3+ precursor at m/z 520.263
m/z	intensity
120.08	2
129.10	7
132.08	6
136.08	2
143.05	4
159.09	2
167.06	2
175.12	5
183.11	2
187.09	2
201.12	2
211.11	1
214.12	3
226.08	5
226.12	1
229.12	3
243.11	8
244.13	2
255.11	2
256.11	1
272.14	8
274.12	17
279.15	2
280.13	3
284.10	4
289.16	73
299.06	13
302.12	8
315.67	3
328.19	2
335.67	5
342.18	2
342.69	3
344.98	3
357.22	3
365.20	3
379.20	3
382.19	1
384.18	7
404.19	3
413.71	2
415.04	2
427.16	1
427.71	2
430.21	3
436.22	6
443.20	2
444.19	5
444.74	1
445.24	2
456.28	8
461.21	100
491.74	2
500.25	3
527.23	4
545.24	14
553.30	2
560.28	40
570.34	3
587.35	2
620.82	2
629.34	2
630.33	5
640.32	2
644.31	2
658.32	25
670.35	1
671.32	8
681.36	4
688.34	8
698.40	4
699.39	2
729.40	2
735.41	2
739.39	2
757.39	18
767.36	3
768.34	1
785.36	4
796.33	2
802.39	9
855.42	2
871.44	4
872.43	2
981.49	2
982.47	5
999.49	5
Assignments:
ion	m/z
y1	175.12
y2	289.16
y3	404.19
y4	461.21
y5	560.28
y6	688.34
y7	802.39
y11 2+	629.34
b2	302.12
b3	430.21
b4	545.24
b5	658.32
b6	757.39
b6 2+	379.20
b7	871.44
b7 2+	436.22
b8	999.49
b8 2+	500.25
y2-NH3	272.14
y4-H2O	443.20
y4-NH3	444.19
y6-NH3	671.32
y6-H2O 2+	335.67
y7-NH3	785.36
y11-NH3 2+	620.82
b2-H2O	284.10
b4-H2O	527.23
b5-H2O	640.32
b6-H2O	739.39
b7-NH3 2+	427.71
b8-H2O	981.49
b8-NH3	982.47
b8-NH3 2+	491.74
a2	274.12
a5	630.33
a6	729.40
int DI-CO	201.12
int VN	214.12
int DI	229.12
int NQ	243.11
int KD	244.13
int DIV	328.19
int VNQ	342.18
int KDI	357.22
int KDIV	456.28
W immonium	159.09
Match: DWKDIVNQVGDNR (very strong)
Modifications: none
Intensity explained: 79%
From protein: Cytoplasmic dynein 2 heavy chain 1 (DYNC2H1, Q8NCM8)
Observed mass: 1557.767 Da

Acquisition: Sampled organism(s): Homo sapiens. Digestion: trypsin. Tandem mass spectra were obtained by HCD.